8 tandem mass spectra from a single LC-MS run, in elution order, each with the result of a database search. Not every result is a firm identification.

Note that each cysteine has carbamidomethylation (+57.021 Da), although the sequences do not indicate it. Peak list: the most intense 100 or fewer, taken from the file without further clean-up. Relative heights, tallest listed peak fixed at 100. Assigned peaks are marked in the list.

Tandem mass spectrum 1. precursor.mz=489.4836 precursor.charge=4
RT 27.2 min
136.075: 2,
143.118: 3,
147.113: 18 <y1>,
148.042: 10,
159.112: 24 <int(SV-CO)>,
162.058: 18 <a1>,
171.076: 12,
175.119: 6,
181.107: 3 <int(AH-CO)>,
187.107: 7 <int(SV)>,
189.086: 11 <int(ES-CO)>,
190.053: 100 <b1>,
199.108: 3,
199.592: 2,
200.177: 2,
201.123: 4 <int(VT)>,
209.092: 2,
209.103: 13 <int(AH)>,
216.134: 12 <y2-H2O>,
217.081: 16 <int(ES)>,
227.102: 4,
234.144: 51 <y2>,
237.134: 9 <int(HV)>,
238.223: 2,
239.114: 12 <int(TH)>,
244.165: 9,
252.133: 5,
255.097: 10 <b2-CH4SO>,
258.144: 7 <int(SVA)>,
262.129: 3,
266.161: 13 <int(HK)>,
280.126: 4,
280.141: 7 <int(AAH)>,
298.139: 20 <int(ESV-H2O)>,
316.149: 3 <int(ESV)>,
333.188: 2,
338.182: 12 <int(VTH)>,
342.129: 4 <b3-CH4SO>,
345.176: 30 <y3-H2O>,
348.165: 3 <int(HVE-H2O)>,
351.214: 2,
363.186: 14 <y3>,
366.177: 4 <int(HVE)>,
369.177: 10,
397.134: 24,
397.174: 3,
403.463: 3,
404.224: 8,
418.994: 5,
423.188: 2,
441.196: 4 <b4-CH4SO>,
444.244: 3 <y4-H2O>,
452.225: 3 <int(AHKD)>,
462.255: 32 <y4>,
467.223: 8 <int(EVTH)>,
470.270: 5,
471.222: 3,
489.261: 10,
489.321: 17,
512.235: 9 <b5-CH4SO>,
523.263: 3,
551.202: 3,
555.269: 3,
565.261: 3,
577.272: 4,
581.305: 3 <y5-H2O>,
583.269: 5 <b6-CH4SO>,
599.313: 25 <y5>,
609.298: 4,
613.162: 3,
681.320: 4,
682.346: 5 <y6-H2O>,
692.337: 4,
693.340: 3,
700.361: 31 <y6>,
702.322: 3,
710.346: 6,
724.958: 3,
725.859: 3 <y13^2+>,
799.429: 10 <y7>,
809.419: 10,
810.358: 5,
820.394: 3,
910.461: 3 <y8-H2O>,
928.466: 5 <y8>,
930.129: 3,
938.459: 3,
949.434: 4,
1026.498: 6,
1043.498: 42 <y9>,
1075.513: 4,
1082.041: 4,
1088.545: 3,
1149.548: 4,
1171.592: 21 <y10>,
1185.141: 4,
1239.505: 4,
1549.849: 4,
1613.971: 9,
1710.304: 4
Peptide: [+42.0106]-M[+15.9949]ESVAAHKDEVTHVESK
Chance of being right: 0.99
Alternatives: none found
Theoretical neutral mass: 1953.9102 Da | Intensity explained: 69% | Neutral mass: 1953.905 Da

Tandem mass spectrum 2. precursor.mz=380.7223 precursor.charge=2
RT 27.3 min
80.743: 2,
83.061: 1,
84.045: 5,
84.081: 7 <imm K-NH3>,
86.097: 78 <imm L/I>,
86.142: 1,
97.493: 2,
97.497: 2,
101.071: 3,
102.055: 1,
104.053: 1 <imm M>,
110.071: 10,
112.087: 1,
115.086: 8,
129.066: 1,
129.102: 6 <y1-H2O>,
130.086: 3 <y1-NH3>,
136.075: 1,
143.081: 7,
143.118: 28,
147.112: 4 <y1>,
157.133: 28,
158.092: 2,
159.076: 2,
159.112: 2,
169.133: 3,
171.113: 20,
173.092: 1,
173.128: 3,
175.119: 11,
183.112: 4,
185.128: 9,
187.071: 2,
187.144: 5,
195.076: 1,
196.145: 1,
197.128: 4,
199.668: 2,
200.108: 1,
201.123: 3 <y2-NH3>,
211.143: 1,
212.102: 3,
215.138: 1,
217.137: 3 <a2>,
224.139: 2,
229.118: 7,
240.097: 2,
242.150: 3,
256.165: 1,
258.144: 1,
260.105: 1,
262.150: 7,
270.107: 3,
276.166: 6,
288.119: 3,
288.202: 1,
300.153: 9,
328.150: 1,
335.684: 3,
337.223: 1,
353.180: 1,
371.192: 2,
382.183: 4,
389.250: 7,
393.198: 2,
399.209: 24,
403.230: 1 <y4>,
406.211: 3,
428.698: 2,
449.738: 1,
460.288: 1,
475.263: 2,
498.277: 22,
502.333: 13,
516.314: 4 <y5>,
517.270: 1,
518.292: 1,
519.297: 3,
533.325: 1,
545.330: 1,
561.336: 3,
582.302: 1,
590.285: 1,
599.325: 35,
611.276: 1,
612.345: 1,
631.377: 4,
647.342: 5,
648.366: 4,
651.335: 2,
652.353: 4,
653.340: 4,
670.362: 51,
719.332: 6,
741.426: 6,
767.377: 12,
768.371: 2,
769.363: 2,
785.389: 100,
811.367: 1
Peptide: IMIANAK
Chance of being right: 0.60
Alternatives: GIAELTR at M+1, 0.15
Neutral mass: 759.430 Da
Probably mixed in: VAALDATVHSR, 3+, precursor 380.54. Ions: 171.11 = b2 | 175.12 = y1 | 242.15 = b3 | 262.15 = y2 | 399.21 = y3 | 498.28 = y4 | 599.33 = y5 | 670.36 = y6 | 785.39 = y7

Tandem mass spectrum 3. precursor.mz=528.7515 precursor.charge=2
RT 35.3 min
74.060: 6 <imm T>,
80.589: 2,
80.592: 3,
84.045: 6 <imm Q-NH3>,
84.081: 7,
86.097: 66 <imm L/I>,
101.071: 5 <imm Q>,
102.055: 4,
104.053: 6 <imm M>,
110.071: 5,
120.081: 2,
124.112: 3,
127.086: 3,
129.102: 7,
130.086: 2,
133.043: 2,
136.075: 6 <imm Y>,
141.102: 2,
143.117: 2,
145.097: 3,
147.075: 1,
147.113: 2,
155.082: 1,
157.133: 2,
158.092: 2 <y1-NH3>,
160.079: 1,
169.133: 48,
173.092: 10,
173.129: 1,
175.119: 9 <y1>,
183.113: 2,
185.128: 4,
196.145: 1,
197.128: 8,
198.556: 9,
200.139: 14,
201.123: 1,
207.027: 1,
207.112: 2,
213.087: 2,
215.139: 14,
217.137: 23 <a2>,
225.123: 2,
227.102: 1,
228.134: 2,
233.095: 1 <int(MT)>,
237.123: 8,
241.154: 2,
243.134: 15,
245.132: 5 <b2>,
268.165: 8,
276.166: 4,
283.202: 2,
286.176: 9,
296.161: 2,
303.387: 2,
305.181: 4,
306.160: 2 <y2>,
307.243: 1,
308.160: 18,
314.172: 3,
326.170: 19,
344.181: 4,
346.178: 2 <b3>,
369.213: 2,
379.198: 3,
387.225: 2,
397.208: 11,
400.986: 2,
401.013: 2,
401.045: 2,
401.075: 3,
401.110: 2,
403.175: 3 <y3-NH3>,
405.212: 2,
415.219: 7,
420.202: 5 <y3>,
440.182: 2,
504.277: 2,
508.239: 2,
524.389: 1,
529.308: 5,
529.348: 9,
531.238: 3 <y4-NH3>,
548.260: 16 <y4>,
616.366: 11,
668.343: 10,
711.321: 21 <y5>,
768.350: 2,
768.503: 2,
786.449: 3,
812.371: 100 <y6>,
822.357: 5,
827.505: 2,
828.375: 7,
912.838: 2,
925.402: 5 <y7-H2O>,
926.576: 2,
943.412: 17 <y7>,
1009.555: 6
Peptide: LMTYQNMR
Chance of being right: 0.99
Alternatives: none found
Theoretical neutral mass: 1055.4892 Da | Intensity explained: 44% | Protein's organism: Schistosoma mansoni | Neutral mass: 1055.488 Da

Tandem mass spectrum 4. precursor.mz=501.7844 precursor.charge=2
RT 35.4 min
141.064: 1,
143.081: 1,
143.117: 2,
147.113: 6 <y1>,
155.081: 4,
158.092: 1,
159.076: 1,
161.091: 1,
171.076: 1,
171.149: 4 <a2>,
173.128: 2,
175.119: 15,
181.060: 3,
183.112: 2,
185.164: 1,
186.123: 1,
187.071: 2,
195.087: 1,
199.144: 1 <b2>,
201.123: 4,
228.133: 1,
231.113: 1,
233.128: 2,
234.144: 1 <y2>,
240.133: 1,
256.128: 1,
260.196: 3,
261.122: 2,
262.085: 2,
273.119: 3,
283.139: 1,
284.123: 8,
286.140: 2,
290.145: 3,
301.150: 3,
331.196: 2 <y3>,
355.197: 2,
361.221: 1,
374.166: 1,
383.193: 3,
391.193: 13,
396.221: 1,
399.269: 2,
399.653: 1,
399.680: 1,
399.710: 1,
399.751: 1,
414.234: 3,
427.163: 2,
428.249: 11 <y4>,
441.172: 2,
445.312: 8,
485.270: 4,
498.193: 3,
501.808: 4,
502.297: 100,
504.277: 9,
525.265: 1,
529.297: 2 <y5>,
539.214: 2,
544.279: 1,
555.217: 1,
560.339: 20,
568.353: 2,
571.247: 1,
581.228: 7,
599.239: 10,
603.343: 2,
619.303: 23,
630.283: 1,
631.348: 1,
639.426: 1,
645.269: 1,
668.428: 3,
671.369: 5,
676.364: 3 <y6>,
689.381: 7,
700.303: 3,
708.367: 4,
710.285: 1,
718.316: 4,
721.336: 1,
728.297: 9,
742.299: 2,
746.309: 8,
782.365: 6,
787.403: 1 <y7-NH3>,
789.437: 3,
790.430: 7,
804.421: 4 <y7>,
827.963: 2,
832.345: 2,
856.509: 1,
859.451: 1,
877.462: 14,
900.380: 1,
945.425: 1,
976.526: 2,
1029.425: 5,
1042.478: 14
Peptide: VVQFTPPSK
Chance of being right: 0.90
Alternatives: none found
Theoretical neutral mass: 1001.5546 Da | Intensity explained: 8% | Protein's organism: Schistosoma mansoni | Neutral mass: 1001.554 Da
Probably mixed in: NM[+15.9949]AKPYYDITDR, 3+, precursor 501.57. Ions: 175.12 = y1 | 262.09 = b2 | 290.15 = y2 | 391.19 = y3 | 504.28 = y4 | 619.30 = y5 | 721.34 = b6 | 782.37 = y6 | 945.43 = y7 | 1042.48 = y8

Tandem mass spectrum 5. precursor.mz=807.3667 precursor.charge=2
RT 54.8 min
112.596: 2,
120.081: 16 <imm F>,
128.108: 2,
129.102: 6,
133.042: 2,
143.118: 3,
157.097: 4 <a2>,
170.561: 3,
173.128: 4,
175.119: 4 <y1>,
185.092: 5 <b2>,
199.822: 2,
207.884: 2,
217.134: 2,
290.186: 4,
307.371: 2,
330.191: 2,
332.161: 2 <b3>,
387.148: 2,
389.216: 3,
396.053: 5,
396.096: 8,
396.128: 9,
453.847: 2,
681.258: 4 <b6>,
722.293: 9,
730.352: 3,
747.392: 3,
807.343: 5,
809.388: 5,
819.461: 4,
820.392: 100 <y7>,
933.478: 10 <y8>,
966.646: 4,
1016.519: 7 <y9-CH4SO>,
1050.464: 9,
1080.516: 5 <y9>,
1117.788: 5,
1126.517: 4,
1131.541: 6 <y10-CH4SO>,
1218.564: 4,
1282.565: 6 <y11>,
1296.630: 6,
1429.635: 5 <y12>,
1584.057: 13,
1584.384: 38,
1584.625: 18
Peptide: SPFSDM[+15.9949]LPGSEFQR
Chance of being right: 0.90
Alternatives: none found
Theoretical neutral mass: 1612.7192 Da | Intensity explained: 47% | Protein's organism: Schistosoma mansoni | Neutral mass: 1612.719 Da

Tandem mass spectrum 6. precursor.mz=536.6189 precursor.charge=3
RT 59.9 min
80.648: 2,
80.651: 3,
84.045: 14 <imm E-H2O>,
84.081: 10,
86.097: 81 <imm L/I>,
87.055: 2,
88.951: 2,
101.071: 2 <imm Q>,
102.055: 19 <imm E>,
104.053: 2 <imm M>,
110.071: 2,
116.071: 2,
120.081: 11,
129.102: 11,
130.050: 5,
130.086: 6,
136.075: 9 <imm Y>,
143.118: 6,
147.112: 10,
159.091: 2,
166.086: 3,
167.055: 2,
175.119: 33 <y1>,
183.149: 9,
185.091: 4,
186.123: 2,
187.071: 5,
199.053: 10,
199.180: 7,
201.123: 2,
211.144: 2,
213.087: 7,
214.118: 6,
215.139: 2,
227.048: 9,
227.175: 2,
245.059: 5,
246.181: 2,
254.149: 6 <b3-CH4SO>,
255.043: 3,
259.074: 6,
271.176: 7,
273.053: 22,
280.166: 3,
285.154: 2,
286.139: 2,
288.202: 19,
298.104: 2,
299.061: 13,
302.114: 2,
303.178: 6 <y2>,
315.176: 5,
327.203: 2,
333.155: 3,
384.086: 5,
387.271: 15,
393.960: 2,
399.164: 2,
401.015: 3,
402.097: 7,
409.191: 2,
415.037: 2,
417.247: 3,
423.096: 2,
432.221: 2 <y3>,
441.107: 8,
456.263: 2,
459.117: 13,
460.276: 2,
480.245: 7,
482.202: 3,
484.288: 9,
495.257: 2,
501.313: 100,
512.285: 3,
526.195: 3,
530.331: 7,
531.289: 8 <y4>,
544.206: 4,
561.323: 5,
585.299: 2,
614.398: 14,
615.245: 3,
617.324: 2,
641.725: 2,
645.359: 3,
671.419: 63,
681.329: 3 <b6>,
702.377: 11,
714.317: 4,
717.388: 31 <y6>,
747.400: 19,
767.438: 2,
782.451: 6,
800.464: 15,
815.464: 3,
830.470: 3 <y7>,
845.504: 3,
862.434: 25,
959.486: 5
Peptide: VM[+15.9949]AYSLPISVVEQR
Chance of being right: 0.99
Alternatives: none found
Theoretical neutral mass: 1606.8389 Da | Intensity explained: 26% | Neutral mass: 1606.835 Da
Probably mixed in: LPDWTDVVK, 2+, precursor 536.79. Ions: 147.11 = y1 | 211.14 = b2 | 246.18 = y2 | 460.28 = y4 | 561.32 = y5 | 747.40 = y6 | 862.43 = y7 | 959.49 = y8

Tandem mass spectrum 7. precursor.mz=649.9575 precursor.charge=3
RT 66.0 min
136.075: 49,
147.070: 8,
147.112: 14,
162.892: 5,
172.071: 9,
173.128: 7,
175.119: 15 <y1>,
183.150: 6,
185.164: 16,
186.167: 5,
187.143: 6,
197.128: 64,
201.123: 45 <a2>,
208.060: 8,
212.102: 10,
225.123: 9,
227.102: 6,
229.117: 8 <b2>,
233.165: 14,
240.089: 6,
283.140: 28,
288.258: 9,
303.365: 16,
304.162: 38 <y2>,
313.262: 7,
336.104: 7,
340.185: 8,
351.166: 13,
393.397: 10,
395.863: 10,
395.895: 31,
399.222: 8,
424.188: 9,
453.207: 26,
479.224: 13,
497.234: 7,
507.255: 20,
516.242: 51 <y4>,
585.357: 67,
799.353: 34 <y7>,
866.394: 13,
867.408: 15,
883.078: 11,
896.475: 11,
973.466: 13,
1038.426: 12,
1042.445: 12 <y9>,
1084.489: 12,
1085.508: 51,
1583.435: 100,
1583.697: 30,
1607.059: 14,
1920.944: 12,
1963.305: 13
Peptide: DLSGFIDGTENPADPDER
Chance of being right: 0.90
Alternatives: none found
Theoretical neutral mass: 1946.8494 Da | Intensity explained: 19% | Neutral mass: 1946.851 Da

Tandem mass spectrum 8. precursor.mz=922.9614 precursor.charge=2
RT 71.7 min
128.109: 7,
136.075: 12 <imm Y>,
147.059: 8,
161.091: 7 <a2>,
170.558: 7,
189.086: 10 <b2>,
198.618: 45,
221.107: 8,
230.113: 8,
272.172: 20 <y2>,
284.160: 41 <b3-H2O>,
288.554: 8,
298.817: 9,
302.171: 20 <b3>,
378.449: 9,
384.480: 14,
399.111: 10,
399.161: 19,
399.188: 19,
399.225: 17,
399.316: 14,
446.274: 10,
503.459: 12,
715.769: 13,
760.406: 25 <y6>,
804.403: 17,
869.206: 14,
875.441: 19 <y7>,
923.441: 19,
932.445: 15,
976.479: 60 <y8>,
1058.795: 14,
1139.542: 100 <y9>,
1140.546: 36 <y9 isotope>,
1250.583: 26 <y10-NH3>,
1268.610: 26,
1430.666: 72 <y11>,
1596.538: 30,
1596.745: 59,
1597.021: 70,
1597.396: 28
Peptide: TSLLYQYTDNIFNPR
Chance of being right: 0.99
Alternatives: none found
Theoretical neutral mass: 1843.9105 Da | Intensity explained: 46% | Protein's organism: Schistosoma mansoni | Neutral mass: 1843.908 Da

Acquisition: Taxon: Schistosoma mansoni. Conditions of this sample: material: esophageal fragment of adult worm; time: adult, 45 days after mouse infection. Peptides were produced with trypsin as the protease. Recorded on Q Exactive HF.